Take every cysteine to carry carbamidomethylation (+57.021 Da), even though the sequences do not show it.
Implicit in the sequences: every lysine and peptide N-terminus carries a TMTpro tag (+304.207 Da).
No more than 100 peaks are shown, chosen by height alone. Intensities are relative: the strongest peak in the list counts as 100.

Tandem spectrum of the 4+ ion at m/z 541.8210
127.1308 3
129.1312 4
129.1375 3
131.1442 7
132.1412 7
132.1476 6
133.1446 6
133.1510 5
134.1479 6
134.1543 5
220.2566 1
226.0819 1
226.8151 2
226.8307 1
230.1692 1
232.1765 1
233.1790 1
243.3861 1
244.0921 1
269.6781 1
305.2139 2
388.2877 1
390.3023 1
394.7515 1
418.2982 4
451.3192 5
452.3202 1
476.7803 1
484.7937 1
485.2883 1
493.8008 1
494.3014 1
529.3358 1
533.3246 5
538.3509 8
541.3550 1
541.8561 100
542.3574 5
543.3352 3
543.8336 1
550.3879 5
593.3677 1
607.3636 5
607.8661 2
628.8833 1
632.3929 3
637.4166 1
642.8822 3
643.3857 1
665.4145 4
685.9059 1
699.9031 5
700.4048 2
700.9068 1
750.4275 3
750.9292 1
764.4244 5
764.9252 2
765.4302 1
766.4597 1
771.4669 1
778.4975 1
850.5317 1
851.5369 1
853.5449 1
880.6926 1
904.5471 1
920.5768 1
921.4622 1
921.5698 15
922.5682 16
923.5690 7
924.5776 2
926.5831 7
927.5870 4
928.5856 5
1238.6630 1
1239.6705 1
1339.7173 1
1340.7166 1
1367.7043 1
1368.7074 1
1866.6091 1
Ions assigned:
538.3509	y2
131.1442	reporter ion
132.1412	reporter ion
133.1446	reporter ion
134.1479	reporter ion
132.1476	reporter ion
699.9031	b10^2
451.3192	y1
133.1510	reporter ion
764.4244	b11^2
607.3636	b8^2
134.1543	reporter ion
129.1312	reporter ion
418.2982	b1
127.1308	reporter ion
642.8822	b9^2
129.1375	reporter ion
632.3929	b3
764.9252	b11^2 iso1
700.4048	b10^2 iso1
607.8661	b8^2 iso1
305.2139	tag ion
643.3857	b9^2 iso1
493.8008	b6^2
390.3023	a1
637.4166	y3
484.7937	b6-H2O^2
765.4302	b11^2 iso2
394.7515	b4^2
766.4597	y4
269.6781	y2^2
700.9068	b10^2 iso2
771.4669	b4-NH3
494.3014	b6^2 iso1
452.3202	y1 iso1
485.2883	b6-NH3^2
Candidate sequences:
1) LVDRPTVQANEVSK 99%
Modifications: only the fixed ones
Monoisotopic mass: 2163.2509 Da
Error: +1.9 ppm
Share of listed intensity explained: 34%
Backbone bonds with an ion: 10 of 13
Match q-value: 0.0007

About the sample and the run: The enzyme used for digestion was trypsin. Acquired on Orbitrap Fusion Lumos.